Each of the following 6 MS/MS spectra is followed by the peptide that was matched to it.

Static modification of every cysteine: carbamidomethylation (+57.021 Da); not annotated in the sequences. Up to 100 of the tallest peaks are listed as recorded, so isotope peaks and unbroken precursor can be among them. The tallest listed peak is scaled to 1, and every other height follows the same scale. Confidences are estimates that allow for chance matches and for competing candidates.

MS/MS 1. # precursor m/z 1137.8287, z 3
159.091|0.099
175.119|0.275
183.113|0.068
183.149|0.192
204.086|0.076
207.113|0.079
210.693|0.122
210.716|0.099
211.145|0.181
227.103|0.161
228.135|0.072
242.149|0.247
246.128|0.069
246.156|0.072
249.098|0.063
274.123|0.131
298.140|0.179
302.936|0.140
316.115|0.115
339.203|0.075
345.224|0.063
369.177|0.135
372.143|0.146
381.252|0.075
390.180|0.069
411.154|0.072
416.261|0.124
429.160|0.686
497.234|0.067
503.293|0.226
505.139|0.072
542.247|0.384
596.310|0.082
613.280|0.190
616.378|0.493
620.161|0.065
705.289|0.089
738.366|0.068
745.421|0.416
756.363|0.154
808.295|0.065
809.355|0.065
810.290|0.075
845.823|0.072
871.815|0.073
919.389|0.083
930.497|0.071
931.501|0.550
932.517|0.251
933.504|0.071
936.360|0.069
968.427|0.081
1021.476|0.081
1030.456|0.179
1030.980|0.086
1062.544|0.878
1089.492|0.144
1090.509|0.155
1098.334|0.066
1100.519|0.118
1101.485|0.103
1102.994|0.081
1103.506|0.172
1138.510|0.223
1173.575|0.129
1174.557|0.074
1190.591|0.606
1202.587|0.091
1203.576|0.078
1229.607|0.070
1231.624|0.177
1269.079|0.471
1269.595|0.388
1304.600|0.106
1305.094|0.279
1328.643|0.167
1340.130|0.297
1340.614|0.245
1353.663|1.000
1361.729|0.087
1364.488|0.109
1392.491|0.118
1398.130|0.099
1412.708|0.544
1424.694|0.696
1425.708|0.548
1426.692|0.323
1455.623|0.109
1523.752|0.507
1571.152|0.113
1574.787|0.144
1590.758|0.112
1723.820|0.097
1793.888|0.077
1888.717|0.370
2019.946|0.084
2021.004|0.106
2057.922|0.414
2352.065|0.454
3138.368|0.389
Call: LCGGDDDAAGQFFPEAAQVAYQMWELSAVAR + a calcium ion in place of two protons (+37.947 Da) (site open)
Conf.: 0.90
Protein match: Annexin (Anxa6, A0A8C2LS71)
Matched peaks: 175.119 -> y1, 246.156 -> y2, 345.224 -> y3, 416.261 -> y4, 503.293 -> y5, 616.378 -> y6, 745.421 -> y7, 931.501 -> y8, 1062.544 -> y9, 1190.591 -> y10, 1353.663 -> y11, 1424.694 -> y12, 1523.752 -> y13, 1793.888 -> y16, 2057.922 -> y18, 1102.994 -> y19++, 2352.065 -> y20, 1269.079 -> y22++, 1304.600 -> y23++, 1340.130 -> y24++, 3138.368 -> y29, 274.123 -> b2, 1888.717 -> b18, 1173.575 -> y10-NH3, 246.128 -> a2, 228.135 -> int QV, 242.149 -> int AVA, 159.091 -> immonium W, 1305.094 -> y23++ isotope, 1425.708 -> y12 isotope

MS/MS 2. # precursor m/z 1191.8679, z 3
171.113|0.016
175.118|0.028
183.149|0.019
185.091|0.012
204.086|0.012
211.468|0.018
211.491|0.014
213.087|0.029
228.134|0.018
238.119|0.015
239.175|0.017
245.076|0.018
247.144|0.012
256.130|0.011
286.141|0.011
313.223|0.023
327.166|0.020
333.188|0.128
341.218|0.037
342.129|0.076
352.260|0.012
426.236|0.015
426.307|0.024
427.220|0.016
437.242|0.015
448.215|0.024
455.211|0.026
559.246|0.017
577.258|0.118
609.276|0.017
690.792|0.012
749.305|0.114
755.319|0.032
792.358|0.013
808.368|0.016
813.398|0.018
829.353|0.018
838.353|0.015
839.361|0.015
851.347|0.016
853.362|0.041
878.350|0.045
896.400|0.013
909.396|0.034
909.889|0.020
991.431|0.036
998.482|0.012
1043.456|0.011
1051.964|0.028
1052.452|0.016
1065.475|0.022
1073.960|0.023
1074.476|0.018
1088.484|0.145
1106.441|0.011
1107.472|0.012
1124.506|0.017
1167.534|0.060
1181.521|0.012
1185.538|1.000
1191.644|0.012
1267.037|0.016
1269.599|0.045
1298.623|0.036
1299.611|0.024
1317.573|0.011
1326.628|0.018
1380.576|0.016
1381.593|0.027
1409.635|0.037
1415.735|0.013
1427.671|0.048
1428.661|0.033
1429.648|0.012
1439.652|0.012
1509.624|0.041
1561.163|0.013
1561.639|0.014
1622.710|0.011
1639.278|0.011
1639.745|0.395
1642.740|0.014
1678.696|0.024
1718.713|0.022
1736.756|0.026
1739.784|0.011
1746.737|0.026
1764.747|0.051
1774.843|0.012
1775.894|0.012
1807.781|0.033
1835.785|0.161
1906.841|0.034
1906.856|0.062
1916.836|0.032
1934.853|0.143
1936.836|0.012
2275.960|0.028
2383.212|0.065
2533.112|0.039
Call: LGLGIDEDEVTAEEPSAAVPDEIPPLEGDEDASR + a calcium ion in place of two protons (+37.947 Da) (site open)
Conf.: 0.90
Matched peaks: 175.118 -> y1, 333.188 -> y3, 448.215 -> y4, 577.258 -> y5, 749.305 -> y7, 878.350 -> y8, 991.431 -> y9, 1088.484 -> y10, 1185.538 -> y11, 1298.623 -> y12, 1427.671 -> y13, 1639.745 -> y15, 1267.037 -> y24++, 171.113 -> b2, 341.218 -> b4, 813.398 -> b8, 1380.576 -> b13, 1509.624 -> b14, 1764.747 -> b17, 1835.785 -> b18, 1934.853 -> b19, 2275.960 -> b22, 559.246 -> y5-H2O, 1167.534 -> y11-H2O, 1622.710 -> y15-NH3, 1746.737 -> b17-H2O, 1916.836 -> b19-H2O, 313.223 -> a4, 1736.756 -> a17, 1807.781 -> a18, 1906.856 -> a19, 185.091 -> int PS, 213.087 -> int PD, 228.134 -> int GLG, 238.119 -> int PSA-H2O, 245.076 -> int DE, 256.130 -> int PSA, 286.141 -> int GID, 327.166 -> int PSAA, 342.129 -> int PDE, 426.236 -> int PSAAV, 437.242 -> int EIPP, 455.211 -> int PDEI

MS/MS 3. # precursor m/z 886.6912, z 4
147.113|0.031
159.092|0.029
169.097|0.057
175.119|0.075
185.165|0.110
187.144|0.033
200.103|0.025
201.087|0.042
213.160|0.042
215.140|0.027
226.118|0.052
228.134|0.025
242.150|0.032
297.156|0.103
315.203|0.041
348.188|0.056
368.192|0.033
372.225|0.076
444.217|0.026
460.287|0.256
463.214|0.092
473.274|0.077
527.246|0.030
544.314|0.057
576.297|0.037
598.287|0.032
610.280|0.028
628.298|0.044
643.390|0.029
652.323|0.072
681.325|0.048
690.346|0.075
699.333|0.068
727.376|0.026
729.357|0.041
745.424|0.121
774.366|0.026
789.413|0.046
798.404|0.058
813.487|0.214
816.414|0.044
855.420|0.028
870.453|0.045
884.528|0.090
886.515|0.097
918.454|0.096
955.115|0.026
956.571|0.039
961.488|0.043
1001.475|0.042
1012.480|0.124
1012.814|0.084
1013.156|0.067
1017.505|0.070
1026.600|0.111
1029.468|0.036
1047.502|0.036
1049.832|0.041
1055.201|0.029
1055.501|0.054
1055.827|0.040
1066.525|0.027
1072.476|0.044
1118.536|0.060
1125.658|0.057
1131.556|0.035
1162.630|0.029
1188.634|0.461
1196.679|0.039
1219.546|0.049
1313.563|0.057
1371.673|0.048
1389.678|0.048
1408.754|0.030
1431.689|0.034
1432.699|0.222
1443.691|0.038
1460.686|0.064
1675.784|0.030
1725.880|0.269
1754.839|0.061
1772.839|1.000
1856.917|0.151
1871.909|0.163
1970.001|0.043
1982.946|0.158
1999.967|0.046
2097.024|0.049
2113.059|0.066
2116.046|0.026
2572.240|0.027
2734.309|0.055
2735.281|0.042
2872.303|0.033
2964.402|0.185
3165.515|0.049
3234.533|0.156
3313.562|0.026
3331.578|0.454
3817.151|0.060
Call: VLPAQATEYAFAFIQVPQDEDARTDAVDSVVR plus a sodium ion in place of a proton (+21.982 Da), site not determined
Conf.: 0.90
Matched peaks: 175.119 -> y1, 460.287 -> y4, 745.424 -> y7, 961.488 -> y9, 1188.634 -> y11, 1432.699 -> y13, 774.366 -> y14++, 1675.784 -> y15, 1772.839 -> y16, 1871.909 -> y17, 1999.967 -> y18, 2113.059 -> y19, 955.115 -> y25+++, 2964.402 -> y26, 1012.480 -> y27+++, 3234.533 -> y29, 3331.578 -> y30, 213.160 -> b2, 1066.525 -> b10, 1431.689 -> b13, 1754.839 -> y16-H2O, 1982.946 -> y18-NH3, 3313.562 -> y30-H2O, 185.165 -> a2, 169.097 -> int PA, 200.103 -> int AQ, 226.118 -> int PQ, 228.134 -> int QV, 242.150 -> int IQ, 297.156 -> int PAQ, 368.192 -> int PAQA, 444.217 -> int DART, 1012.814 -> y27+++ isotope, 1013.156 -> y27+++ 2nd isotope

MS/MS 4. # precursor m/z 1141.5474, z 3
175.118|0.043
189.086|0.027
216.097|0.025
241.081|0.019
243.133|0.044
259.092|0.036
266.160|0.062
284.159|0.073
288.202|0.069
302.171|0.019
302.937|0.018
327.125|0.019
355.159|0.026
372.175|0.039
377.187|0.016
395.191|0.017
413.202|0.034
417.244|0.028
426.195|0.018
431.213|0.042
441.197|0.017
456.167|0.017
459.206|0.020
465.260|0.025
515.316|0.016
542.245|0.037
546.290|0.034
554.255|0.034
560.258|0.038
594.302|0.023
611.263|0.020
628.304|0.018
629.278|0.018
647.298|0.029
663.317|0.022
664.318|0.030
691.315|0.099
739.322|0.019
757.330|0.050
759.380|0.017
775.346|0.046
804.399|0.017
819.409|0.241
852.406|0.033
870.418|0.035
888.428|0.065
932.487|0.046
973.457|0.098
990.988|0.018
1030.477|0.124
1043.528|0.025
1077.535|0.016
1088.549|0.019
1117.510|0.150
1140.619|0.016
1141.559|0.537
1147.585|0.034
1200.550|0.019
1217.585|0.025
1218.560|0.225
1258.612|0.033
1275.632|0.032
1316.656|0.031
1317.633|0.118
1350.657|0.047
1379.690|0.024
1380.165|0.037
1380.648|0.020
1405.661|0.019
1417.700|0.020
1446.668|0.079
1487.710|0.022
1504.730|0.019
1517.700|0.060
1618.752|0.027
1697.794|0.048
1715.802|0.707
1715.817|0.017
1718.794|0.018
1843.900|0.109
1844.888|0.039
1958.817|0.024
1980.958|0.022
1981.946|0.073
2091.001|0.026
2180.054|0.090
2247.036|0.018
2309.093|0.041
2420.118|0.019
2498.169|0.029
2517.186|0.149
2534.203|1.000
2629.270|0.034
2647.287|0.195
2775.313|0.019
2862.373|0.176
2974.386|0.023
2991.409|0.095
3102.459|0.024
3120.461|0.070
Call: TSLEESQLPQEAQHKPTAEVTSGPNSEEEIR at M+1
Conf.: 0.99
Modified residues: none | Calculated mass: 3420.6281 Da | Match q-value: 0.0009 | Protein match: KN motif and ankyrin repeat domain-containing protein 2 (Kank2, A0A8C2MPA3) | Order not fixed by the main ion series: T1-S2, S6-Q7, P9-Q10, A12-Q13, P24-E27
Matched peaks: 175.118 -> y1, 288.202 -> y2, 417.244 -> y3, 546.290 -> y4, 973.457 -> y8, 1030.477 -> y9, 1117.510 -> y10, 1218.560 -> y11, 1317.633 -> y12, 1446.668 -> y13, 1517.700 -> y14, 1618.752 -> y15, 1715.802 -> y16, 1843.900 -> y17, 1980.958 -> y18, 990.988 -> y18++, 2180.054 -> y20, 2309.093 -> y21, 2534.203 -> y23, 2647.287 -> y24, 2862.373 -> y26, 2991.409 -> y27, 3120.461 -> y28, 189.086 -> b2, 302.171 -> b3, 431.213 -> b4, 560.258 -> b5, 775.346 -> b7, 888.428 -> b8, 1200.550 -> y11-H2O, 1697.794 -> y16-H2O, 2091.001 -> y19-H2O, 2420.118 -> y22-NH3, 2517.186 -> y23-NH3, 1258.612 -> y23-H2O++, 2629.270 -> y24-H2O, 2974.386 -> y27-NH3, 1487.710 -> y27-NH3++, 3102.459 -> y28-H2O, 284.159 -> b3-H2O, 413.202 -> b4-H2O, 542.245 -> b5-H2O, 629.278 -> b6-H2O, 757.330 -> b7-H2O, 870.418 -> b8-H2O, 216.097 -> int SQ, 241.081 -> int EE-H2O, 243.133 -> int LE, 259.092 -> int EE, 266.160 -> int HK, 355.159 -> int PQE, 372.175 -> int LEE, 426.195 -> int PQEA, 459.206 -> int SLEE, 554.255 -> int PQEAQ, 691.315 -> int PQEAQH, 1844.888 -> y17 isotope, 1981.946 -> y18 isotope

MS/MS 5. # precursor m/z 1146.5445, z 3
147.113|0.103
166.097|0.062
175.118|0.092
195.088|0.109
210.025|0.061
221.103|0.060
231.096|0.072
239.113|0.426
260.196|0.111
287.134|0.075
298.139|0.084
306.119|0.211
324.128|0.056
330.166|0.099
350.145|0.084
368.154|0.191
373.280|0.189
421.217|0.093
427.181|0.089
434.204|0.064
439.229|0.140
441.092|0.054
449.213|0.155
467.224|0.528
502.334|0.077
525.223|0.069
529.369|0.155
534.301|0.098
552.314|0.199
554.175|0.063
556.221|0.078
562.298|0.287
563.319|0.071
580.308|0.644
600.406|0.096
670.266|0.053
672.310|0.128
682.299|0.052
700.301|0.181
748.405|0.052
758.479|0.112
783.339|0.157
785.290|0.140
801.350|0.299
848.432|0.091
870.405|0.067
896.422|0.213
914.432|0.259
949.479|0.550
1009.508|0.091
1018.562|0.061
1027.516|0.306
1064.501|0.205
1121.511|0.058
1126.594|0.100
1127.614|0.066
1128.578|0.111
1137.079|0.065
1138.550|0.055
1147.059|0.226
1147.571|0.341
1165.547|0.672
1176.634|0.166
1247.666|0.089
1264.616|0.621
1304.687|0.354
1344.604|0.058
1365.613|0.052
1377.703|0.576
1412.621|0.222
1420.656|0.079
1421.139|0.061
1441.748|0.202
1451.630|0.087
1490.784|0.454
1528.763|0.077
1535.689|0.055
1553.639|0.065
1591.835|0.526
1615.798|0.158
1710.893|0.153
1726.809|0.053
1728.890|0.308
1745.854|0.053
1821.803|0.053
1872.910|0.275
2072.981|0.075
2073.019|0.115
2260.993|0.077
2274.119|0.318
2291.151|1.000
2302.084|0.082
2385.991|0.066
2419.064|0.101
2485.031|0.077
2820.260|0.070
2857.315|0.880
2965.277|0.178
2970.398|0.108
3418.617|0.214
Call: HTEVLPAEEENDSLGAESSHGASAMESAAGVLIK at M+1
Conf.: 0.99
Modified residues: none | Calculated mass: 3435.6100 Da | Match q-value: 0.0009 | Order not fixed by the main ion series: H1-T2, P6-A7, N11-D12, G15-E17, S23-A24, M25-E26, S27-A28
Matched peaks: 147.113 -> y1, 260.196 -> y2, 373.280 -> y3, 529.369 -> y5, 600.406 -> y6, 758.479 -> y8, 1018.562 -> y10, 1176.634 -> y12, 1247.666 -> y13, 1304.687 -> y14, 1441.748 -> y15, 1528.763 -> y16, 1615.798 -> y17, 1872.910 -> y20, 2073.019 -> y22, 2302.084 -> y24, 2857.315 -> y29, 2970.398 -> y30, 239.113 -> b2, 368.154 -> b3, 467.224 -> b4, 580.308 -> b5, 748.405 -> b7, 439.229 -> b8++, 1451.630 -> b13, 1821.803 -> b17, 2260.993 -> b22, 2419.064 -> b24, 2965.277 -> b30, 1420.656 -> y29-NH3++, 221.103 -> b2-H2O, 350.145 -> b3-H2O, 449.213 -> b4-H2O, 562.298 -> b5-H2O, 552.314 -> a5, 287.134 -> int GASA, 298.139 -> int PAE, 330.166 -> int TEV, 427.181 -> int PAEE, 556.221 -> int PAEEE, 670.266 -> int PAEEEN

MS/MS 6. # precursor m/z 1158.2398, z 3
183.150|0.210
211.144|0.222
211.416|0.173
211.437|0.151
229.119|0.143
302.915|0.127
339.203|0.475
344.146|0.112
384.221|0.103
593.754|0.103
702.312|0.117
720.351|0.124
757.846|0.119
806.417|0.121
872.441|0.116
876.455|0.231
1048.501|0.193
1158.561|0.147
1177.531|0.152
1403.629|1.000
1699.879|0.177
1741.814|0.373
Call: DLDQASM(ox)EAVVSLLAGLPLQPEEGDGVELMEAK at M+2
Conf.: 0.85
Modified residues: oxidation on M7 | Calculated mass: 3469.6844 Da | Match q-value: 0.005 | Protein match: Neurofibromin (LOC100770202, A0A9J7GBX5) | Order not fixed by the main ion series: D1-L2, Q4-L17, P18-Q20, P21-E22, G24-D25, G26-V27, E28-K33
Matched peaks: 720.351 -> y6, 876.455 -> y8, 1048.501 -> y10, 1177.531 -> y11, 1403.629 -> y13, 702.312 -> y13++, 1741.814 -> y16, 229.119 -> b2, 344.146 -> b3, 757.846 -> y14-NH3++, 183.150 -> int LP-CO, 211.144 -> int LP, 339.203 -> int PLQ

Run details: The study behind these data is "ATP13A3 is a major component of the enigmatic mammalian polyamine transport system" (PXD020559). Sample organism: Cricetulus griseus. Membrane fractions solubilised with amphipol A8-35, reduced with DTT, alkylated with iodoacetamide, trypsin digested; label-free nano LC-MS/MS (uPAC column, Ultimate 3000) on a Q Exactive HF, HCD fragmentation, processed with MaxQuant. Proteolytic enzyme: trypsin. Spectra from Q Exactive HF. Processing: isotope clusters collapsed and converted to charge 1; other peaks left as measured.